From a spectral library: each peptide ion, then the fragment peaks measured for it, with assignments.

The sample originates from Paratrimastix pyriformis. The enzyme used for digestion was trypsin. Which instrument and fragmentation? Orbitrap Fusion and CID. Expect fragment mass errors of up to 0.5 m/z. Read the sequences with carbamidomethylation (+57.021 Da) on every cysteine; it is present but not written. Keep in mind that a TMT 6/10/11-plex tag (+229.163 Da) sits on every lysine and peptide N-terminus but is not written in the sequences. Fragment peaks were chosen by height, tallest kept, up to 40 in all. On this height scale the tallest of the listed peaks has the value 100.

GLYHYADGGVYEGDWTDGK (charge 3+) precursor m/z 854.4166
433.31:39 [y2]
434.34:9 [y2 13C]
467.99:9 [b6++]
525.17:11 [b7++]
525.88:13
548.28:28 [y3]
554.01:9 [b8++]
563.35:15 [b3]
582.52:78 [b9++]
617.99:33
631.67:39
632.30:50 [b10++]
649.39:53 [y4]
650.62:24
700.27:24 [b4 or y10++]
713.73:55 [b11++]
778.26:100 [b12++]
806.56:35 [b13++]
833.17:10
835.46:31 [y5]
836.69:22
842.94:21
863.67:24 [b5 or b14++]
864.46:30
935.48:18
943.31:23
950.46:11 [y6]
957.40:33 [b15++]
999.18:14
1007.63:67 [y7 or b16++]
1008.79:28
1049.57:12 [b7]
1056.77:9
1065.46:45 [b17++]
1136.62:20 [y8]
1137.55:11 [y8 13C]
1262.76:10 [b10]
1263.73:12
1299.73:31 [y9]
1300.81:26 [y9 13C]
Estimated confidence: very high

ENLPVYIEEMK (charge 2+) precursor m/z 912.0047
359.26:11 [b1]
376.40:11 [y1]
473.27:46 [b2]
474.27:13 [b2 13C]
507.35:16 [y2]
558.31:37 [a3]
559.29:17
586.24:43 [b3]
587.22:15 [b3 13C]
636.62:26 [y3]
765.34:16 [y4]
766.35:14
782.47:16 [b5]
783.50:12
878.42:10 [y5]
879.43:12
880.53:23
894.86:21
903.74:26
945.50:9 [b6]
946.55:9
1041.66:22 [y6]
1042.58:15 [y6 13C]
1059.67:17
1187.70:11 [b8]
1188.66:15
1237.74:58 [y8]
1238.77:100
1239.95:11
1316.76:11 [b9]
1317.79:13
1351.85:10
1448.90:11
1465.89:17
1594.95:11
1665.98:14
1666.92:16
1667.94:9
1668.92:12
1669.76:10
Estimated confidence: very high